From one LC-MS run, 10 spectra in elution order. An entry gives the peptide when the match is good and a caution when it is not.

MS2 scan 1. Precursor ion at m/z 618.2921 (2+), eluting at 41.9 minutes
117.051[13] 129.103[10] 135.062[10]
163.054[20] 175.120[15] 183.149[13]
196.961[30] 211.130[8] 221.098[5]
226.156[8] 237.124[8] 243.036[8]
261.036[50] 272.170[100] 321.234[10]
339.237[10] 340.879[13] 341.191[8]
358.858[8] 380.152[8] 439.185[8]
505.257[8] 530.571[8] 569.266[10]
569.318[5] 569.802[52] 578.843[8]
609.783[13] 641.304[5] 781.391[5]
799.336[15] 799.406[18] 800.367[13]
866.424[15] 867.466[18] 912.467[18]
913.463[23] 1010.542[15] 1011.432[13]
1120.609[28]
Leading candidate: KPLGTNADS(ph)PR (prob. 99%)
Modifications: phosphorylation on S9
Intensity explained: 32%
Residues whose order the peaks leave open: K1-P2, G4-S9
Peak labels: y1 (175.120), b2 (226.156), y2 (272.170), b3-H2O (321.234), b3 (339.237), y3-H3PO4 (341.191), y10-H3PO4++ (505.257), parent-NH3++ (609.783), y6-H3PO4 (641.304), b9-H3PO4 (866.424), y9-H3PO4 (912.467)

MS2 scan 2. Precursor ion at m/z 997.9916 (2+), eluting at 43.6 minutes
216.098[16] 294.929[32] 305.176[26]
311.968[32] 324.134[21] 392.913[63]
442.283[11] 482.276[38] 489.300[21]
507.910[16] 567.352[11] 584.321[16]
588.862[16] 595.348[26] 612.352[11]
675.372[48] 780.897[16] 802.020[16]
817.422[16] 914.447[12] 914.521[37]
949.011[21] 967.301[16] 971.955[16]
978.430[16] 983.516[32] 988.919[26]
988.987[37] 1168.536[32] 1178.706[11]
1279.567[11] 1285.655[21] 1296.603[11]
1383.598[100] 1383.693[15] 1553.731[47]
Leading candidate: QSLIGISQSS(ph)PAAGEALSAK (prob. 80%) / QSLIGISQS(ph)SPAAGEALSAK (prob. 10%)
Localization is not certain.
Peak labels (first sequence): b2 (216.098), y3 (305.176), y5 (489.300), b6-NH3 (595.348), y7 (675.372), parent-H3PO4++ (949.011), b10-H3PO4 (983.516), parent-H2O++ (988.987), y12 (1168.536), y13-NH3 (1279.567), y14-H3PO4 (1285.655), y13 (1296.603), y14 (1383.598), y16 (1553.731)

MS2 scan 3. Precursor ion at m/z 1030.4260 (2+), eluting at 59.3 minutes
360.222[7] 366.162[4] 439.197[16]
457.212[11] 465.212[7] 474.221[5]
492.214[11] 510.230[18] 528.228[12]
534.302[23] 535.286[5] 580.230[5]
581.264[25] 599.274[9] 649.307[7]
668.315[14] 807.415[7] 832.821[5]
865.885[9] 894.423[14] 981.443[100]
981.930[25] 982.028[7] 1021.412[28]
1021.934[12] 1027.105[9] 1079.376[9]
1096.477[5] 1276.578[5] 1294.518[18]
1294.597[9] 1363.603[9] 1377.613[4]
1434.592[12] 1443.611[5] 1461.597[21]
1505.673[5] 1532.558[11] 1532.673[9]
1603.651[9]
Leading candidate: SGSGPAAAS(ph)PTDSSGTDSSAAAK (prob. 85%) / something else (prob. 15%)
Modifications: phosphorylation on S9
Intensity explained: 58%
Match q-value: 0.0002
Residues whose order the peaks leave open: S1-A6, P10-T11, S14-T16, D17-S19, A20-K23
Peak labels: y4 (360.222), b6-H2O (439.197), b6 (457.212), b7-H2O (510.230), b8-H2O (581.264), b8 (599.274), y7 (649.307), y20-H3PO4++ (865.885), y10 (894.423), y11 (981.443), parent-H2O++ (1021.412), y12 (1096.477), y14-H2O (1276.578), y14 (1294.597), y15-H3PO4 (1363.603), y15 (1461.597), y17-H3PO4 (1505.673), y17 (1603.651)

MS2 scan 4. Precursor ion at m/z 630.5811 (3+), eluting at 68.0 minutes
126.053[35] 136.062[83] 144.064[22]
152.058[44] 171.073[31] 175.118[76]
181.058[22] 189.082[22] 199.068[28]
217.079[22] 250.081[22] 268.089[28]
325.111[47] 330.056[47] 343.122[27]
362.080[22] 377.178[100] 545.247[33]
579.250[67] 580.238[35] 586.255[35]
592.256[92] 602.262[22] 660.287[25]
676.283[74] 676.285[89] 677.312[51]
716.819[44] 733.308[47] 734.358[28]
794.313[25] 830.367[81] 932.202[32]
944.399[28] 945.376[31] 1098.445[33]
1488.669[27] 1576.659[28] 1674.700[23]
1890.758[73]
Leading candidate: ESSGGGFRDS(ph)PGPSDSDR (prob. 50%) / ESS(ph)GGGFRDSPGPSDSDR (prob. 35%) / something else (prob. 15%)
Localization is not certain.
Peak labels (first sequence): y1 (175.118), a2 (189.082), b2-H2O (199.068), b2 (217.079), b4-H2O (343.122), y3 (377.178), y6 (676.285), y7 (733.308), y8 (830.367), y15-H3PO4 (1488.669)

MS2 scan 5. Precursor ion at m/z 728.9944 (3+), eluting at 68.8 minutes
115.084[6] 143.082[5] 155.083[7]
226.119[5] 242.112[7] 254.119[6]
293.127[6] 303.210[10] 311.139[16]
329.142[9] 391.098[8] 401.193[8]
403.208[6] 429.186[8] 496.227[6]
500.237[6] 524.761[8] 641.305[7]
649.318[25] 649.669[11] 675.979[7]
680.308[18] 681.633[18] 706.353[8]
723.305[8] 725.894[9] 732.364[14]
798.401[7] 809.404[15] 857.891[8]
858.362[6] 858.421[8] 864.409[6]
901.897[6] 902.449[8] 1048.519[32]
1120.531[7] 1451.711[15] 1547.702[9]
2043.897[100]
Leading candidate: AAPGSSPS(ph)PPHAPSSAGSSGDRK (prob. 80%) / AAPGSS(ph)PSPPHAPSSAGSSGDRK (prob. 5%) / something else (prob. 15%)
Localization is not certain.
Peak labels (first sequence): a2 (115.084), b2 (143.082), APG internal (226.119), y2 (303.210), PPHA internal (403.208), y11++ (524.761), y6 (649.318), y7 (706.353), parent-NH3+++ (723.305), y17++ (857.891), y9 (864.409), y11 (1048.519)

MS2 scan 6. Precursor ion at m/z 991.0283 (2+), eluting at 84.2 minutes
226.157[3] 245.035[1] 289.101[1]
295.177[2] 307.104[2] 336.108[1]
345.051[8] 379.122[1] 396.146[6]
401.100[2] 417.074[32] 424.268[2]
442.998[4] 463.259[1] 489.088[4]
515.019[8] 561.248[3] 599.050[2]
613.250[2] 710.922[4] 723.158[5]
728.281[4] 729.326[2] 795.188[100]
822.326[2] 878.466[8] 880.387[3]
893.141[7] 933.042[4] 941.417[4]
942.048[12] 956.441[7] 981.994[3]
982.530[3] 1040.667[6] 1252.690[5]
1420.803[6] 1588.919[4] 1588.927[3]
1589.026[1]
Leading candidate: KPS(ph)PAPAPDGPSLVLLVSR (prob. 90%)
Modifications: phosphorylation on S3
Intensity explained: 20%
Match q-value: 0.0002
Residues whose order the peaks leave open: K1-P2, P4-A5, P6-A7, P8-D9, G10-R19
Peak labels: b2 (226.157), b3-H3PO4 (295.177), b5-H3PO4 (463.259), b5 (561.248), y14++ (710.922), b7 (729.326), y17++ (878.466), b9 (941.417), parent-H3PO4++ (942.048), parent-NH3++ (982.530), y10 (1040.667), y14 (1420.803), y16 (1588.919)

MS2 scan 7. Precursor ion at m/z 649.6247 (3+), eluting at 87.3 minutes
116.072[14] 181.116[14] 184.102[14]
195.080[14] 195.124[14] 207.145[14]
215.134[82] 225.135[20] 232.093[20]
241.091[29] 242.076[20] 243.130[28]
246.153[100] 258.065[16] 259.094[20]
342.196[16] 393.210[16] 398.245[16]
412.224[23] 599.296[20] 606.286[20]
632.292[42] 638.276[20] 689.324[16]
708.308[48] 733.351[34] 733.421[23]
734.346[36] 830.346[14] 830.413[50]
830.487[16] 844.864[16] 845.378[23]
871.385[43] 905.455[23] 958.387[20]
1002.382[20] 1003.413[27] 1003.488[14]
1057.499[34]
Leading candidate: EEGGS(ph)PIRNPPTAAEDAR (prob. 90%)
Modifications: phosphorylation on S5
Intensity explained: 25%
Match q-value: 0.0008
Residues whose order the peaks leave open: G3-I7, R8-P10, A13-D16, A17-R18
Peak labels: y2 (246.153), b2 (259.094), y11++ (599.296), y6 (632.292), y7 (733.351), y8 (830.413)

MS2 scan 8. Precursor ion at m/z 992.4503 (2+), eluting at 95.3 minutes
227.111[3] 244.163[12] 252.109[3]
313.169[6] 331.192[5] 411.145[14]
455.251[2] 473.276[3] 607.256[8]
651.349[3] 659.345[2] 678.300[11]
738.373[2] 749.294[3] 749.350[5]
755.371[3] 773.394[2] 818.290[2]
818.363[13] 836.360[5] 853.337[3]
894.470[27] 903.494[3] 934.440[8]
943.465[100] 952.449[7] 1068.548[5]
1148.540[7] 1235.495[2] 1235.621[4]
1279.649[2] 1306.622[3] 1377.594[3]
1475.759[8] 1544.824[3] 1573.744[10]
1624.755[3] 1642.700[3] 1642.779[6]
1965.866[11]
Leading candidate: SRS(ph)PVAASPVVNGEAAS(ph)PK (prob. 50%) / S(ph)RSPVAASPVVNGEAAS(ph)PK (prob. 30%) / SRS(ph)PVAAS(ph)PVVNGEAASPK (prob. 5%) / something else (prob. 15%)
Localization is not certain.
Peak labels (first sequence): b2-NH3 (227.111), y2 (244.163), b3 (411.145), b5 (607.256), b7-H3PO4 (651.349), b6 (678.300), b16-H3PO4++ (738.373), y8-H3PO4 (755.371), b8-H2O (818.363), b8 (836.360), y8 (853.337), parent-H3PO4++ (943.465), y11 (1148.540), y14-H3PO4 (1279.649), y13 (1306.622), b16-H3PO4 (1475.759), b16 (1573.744), b17-H3PO4 (1642.779)

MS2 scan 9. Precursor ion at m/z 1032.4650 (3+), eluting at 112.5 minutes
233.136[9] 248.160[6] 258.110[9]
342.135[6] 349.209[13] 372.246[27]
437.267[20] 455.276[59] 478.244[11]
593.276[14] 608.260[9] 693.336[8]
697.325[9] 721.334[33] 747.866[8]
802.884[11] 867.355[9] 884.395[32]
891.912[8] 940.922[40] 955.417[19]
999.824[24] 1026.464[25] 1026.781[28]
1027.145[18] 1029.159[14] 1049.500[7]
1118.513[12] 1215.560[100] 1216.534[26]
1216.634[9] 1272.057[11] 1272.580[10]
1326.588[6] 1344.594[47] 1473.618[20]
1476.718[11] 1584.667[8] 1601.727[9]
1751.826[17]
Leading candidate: RSKT(ph)PASLQSQETQEEPYAYQDETTK (prob. 60%) / RS(ph)KTPASLQSQETQEEPYAYQDETTK (prob. 30%) / RSKTPAS(ph)LQSQETQEEPYAYQDETTK (prob. 10%)
Localization is not certain.
Peak labels (first sequence): y2 (248.160), QE internal (258.110), y3 (349.209), b4-H3PO4 (455.276), y4 (478.244), y5 (593.276), b12++ (697.325), b6 (721.334), b13++ (747.866), b14-H2O++ (802.884), y7 (884.395), b16++ (940.922), parent-H3PO4+++ (999.824), parent-H2O+++ (1026.464), parent-NH3+++ (1026.781), b9 (1049.500), y9 (1118.513), y10 (1215.560), y22++ (1272.057), y11-H2O (1326.588), y11 (1344.594), y12 (1473.618), y13-NH3 (1584.667), y13 (1601.727), b15 (1751.826)

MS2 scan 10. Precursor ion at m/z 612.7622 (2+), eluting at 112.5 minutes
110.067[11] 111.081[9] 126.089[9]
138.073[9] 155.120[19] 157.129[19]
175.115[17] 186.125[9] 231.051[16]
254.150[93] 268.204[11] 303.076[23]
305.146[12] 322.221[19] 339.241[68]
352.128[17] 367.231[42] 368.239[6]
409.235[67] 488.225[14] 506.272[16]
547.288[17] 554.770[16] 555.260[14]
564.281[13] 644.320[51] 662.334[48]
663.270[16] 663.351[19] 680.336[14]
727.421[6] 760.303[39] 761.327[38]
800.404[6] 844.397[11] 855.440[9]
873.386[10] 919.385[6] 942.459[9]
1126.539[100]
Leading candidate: ALS(ph)LPSS(ph)PHR (prob. 70%) / ALS(ph)LPS(ph)SPHR (prob. 20%)
Localization is not certain.
Peak labels (first sequence): b3-H3PO4 (254.150), b3 (352.128), b4-H3PO4 (367.231), y3 (409.235), y6-H3PO4 (662.334), y5 (663.270), y6 (760.303), y7 (873.386)

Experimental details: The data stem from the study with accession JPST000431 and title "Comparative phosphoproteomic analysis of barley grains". The sample: organism: Hordeum vulgare; material: seed embryo; extract: phosphopeptide enrichment (HAMMOC). The protein sample was treated with trypsin for digestion. Instrument of acquisition: TripleTOF 5600.